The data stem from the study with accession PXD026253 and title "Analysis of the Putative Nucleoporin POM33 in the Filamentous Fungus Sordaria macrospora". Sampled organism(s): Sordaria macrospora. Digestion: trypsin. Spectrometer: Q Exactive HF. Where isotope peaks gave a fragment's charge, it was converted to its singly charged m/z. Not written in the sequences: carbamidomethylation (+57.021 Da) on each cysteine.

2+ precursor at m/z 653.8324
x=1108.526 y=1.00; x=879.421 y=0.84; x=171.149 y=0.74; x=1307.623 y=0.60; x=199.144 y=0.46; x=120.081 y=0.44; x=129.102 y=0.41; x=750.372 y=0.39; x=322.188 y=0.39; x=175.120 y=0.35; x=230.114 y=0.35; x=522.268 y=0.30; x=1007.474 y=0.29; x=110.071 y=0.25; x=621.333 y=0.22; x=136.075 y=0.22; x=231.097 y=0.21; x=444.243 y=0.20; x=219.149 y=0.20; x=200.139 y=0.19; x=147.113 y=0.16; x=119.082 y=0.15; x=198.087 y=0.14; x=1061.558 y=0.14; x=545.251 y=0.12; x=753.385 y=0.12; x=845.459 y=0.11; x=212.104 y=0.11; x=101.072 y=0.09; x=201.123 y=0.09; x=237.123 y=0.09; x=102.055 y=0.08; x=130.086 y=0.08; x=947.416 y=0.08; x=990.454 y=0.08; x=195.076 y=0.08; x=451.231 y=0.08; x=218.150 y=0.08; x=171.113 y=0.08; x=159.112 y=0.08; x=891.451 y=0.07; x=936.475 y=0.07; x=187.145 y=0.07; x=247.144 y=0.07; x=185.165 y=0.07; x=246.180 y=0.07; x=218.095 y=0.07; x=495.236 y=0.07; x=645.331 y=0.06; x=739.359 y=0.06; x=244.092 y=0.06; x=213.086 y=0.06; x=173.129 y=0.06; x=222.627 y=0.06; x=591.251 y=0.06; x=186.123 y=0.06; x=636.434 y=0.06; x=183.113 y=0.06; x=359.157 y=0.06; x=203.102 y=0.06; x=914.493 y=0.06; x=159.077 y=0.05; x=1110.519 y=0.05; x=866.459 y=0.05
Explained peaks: 175.120 y1 +R, 322.188 y2 +F, 451.231 y3 +E, 522.268 y4 +A, 621.333 y5 +V, 750.372 y6 +E, 879.421 y7 +E, 1007.474 y8 +Q, 1108.526 y9 +T, 199.144 b2 +VV, 990.454 y8-NH3, 495.236 y8-H2O 2+, 171.149 a2, 645.331 p-NH3 2+, 171.113 internal VA, 173.129 internal VT-CO, 183.113 internal VT-H2O, 201.123 internal VT, 212.104 internal TQ-H2O, 230.114 internal TQ, 359.157 internal TQE, 101.072 imm(Q), 102.055 imm(E), 120.081 imm(F)
Candidate peptides: {"VVTQEEVAEFR": "99%"}
Elemental formula: C57H91N15O20; Precursor error: -4.8 ppm; Explained intensity: 58%; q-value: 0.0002; Source protein: General negative regulator of transcription subunit 4 (SMACR_00657, A0A8S9A001); Protein positions: 71-81; Measured neutral mass: 1305.650 Da; Residues whose order the peaks leave open: none